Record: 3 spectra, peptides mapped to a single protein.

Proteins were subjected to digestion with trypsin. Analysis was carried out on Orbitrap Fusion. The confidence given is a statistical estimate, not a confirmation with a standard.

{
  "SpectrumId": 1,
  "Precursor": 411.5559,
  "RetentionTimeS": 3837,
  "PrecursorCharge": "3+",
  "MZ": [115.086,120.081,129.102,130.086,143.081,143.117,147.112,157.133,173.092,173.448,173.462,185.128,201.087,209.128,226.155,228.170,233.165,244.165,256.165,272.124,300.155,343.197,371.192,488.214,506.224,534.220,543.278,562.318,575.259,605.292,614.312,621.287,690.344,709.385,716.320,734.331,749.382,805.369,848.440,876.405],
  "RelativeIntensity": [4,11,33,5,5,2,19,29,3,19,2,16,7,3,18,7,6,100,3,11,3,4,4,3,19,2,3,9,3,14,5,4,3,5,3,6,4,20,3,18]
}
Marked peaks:
ion	m/z
y1	147.112
y2	244.165
y5	621.287
y6	749.382
b2	185.128
b3	256.165
y1-H2O	129.102
y1-NH3	130.086
y2-H2O	226.155
b7-H2O	709.385
a2	157.133
a3	228.170
internal AA-CO	115.086
internal AA	143.081
internal AE-CO	173.092
internal AE	201.087
internal AAE	272.124
internal AEV	300.155
internal VKD	343.197
internal AAEV	371.192
internal KDFD	506.224
imm F	120.081
Putative IDs:
1. LAAEVKDFDPK (confidence 0.99)

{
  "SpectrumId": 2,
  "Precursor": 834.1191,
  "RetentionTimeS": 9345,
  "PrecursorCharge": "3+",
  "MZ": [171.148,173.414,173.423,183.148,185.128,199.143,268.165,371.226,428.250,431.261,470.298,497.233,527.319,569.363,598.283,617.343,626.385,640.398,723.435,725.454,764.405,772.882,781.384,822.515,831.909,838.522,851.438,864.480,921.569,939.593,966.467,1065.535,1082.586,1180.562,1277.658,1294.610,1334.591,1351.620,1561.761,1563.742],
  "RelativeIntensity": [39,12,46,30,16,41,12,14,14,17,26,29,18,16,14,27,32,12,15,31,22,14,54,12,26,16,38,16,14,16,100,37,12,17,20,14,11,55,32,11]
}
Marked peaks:
ion	m/z
y4	431.261
y5	617.343
y6	764.405
y7	851.438
y8	966.467
y9	1065.535
y10	1180.562
y11	1294.610
y12	1351.620
y14	1561.761
y14^2+	781.384
y15^2+	831.909
b2	199.143
b6	569.363
b7	626.385
b8	725.454
b10	939.593
y12-NH3	1334.591
b10-H2O	921.569
a2	171.148
internal PIG	268.165
internal VTGL	371.226
internal PIGND	497.233
Putative IDs:
1. VVVTGLGVITPIGNDVDSFWNGIK (confidence 0.99)

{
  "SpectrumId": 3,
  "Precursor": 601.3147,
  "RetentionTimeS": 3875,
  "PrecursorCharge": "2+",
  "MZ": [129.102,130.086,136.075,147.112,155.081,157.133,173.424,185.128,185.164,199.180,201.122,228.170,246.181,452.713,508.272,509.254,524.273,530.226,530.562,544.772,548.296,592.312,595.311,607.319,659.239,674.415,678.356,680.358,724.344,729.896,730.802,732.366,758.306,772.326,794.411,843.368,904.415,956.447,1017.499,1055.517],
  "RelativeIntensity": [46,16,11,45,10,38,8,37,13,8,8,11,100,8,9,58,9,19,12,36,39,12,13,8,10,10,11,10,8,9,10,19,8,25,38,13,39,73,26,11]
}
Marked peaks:
ion	m/z
y1	147.112
y2	246.181
y4	524.273
y5	595.311
y6	732.366
y8	904.415
y8^2+	452.713
y9	1017.499
y9^2+	509.254
y10^2+	544.772
b2	185.128
b6	607.319
b7	678.356
b9	956.447
b10	1055.517
y1-H2O	129.102
y1-NH3	130.086
y2-H2O	228.170
a2	157.133
p-H2O^2+	592.312
imm Y	136.075
Putative IDs:
1. LALGDHAYDVK (confidence 0.99)

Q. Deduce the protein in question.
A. 3-oxoacyl-[acyl-carrier-protein] synthase 2 (fabF, C0CVZ1, [Clostridium] asparagiforme).

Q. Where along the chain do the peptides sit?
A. VVVTGLGVITPIGNDVDSFWNGIK (5-28), LAAEVKDFDPK (49-59), LALGDHAYDVK (319-329).

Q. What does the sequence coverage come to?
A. In residues: 46 of 412, or 11%.